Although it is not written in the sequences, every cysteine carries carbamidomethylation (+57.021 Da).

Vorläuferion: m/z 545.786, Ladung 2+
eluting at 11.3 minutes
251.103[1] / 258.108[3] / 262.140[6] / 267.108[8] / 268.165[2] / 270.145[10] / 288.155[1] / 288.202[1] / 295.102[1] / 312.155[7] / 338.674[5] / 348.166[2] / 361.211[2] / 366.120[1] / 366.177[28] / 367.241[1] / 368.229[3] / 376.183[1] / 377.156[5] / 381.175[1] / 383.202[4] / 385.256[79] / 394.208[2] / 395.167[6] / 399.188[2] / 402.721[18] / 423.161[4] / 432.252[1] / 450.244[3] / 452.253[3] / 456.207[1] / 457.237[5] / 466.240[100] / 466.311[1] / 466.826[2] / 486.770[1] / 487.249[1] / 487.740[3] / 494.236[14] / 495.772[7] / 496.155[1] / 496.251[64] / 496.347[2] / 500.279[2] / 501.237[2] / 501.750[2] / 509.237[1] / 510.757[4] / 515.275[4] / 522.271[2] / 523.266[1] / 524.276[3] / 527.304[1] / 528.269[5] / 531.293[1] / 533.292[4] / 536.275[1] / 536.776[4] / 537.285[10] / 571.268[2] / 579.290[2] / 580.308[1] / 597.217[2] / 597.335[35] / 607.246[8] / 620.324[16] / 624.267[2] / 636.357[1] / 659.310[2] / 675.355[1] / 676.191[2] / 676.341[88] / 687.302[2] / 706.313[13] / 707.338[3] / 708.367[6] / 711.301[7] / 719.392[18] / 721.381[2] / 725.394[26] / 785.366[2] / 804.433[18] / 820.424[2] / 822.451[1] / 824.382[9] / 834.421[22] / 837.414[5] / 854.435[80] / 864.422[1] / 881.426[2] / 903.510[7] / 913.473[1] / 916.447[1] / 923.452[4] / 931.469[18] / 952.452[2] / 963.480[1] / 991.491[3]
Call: VHEQPDPLR
Est. probability: 99%
Elemental formula: C47H75N15O15
Calculated monoisotopic mass: 1089.5567 Da
Matched intensity: 56%
Bonds covered: 8 of 8
Precursor neutral mass: 1089.557 Da
Peak labels:
m/z 288.20: y2
m/z 385.26: y3
m/z 500.28: y4
m/z 597.34: y5
m/z 725.39: y6
m/z 854.44: y7
m/z 991.49: y8
m/z 496.25: y8(2+)
m/z 366.18: b3
m/z 494.24: b4
m/z 706.31: b6
m/z 916.45: b8
m/z 368.23: y3-17
m/z 580.31: y5-17
m/z 708.37: y6-17
m/z 837.41: y7-17
m/z 487.25: y8-18(2+)
m/z 487.74: y8-17(2+)
m/z 348.17: b3-18
m/z 785.37: b7-18
m/z 466.24: a4
m/z 536.78: precursor-18(2+)
m/z 258.11: int. EQ
m/z 267.11: int. HE
m/z 377.16: int. HEQ-18
m/z 395.17: int. HEQ
Likely also present: TSVKPEQFR [z=2] - b3 288.16, y3 450.24, y4 579.29, y5 676.34, y6 804.43

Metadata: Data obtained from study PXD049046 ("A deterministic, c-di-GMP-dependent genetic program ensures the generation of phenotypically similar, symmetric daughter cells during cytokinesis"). Species of origin: Myxococcus xanthus. The study asks how the diguanylate cyclase DmxA is recruited to the cell division site in Myxococcus xanthus and how its cytokinesis-timed c-di-GMP burst yields phenotypically similar daughter cells. Proximity labelling with miniTurbo-tagged baits (DmxA, FtsK) versus an sfGFP-miniTurbo control was used in cephalexin-treated cells to find divisome partners. Sample conditions: material: cells; treatment: biotin 100 µM and cephalexin 35 µg/ml; time: 4 h; medium: 1% CTT liquid medium; extract: streptavidin enrichment of biotinylated proteins, on-bead tryptic digest. The protein sample was treated with trypsin for digestion. These are HCD spectra acquired on Orbitrap Exploris 480.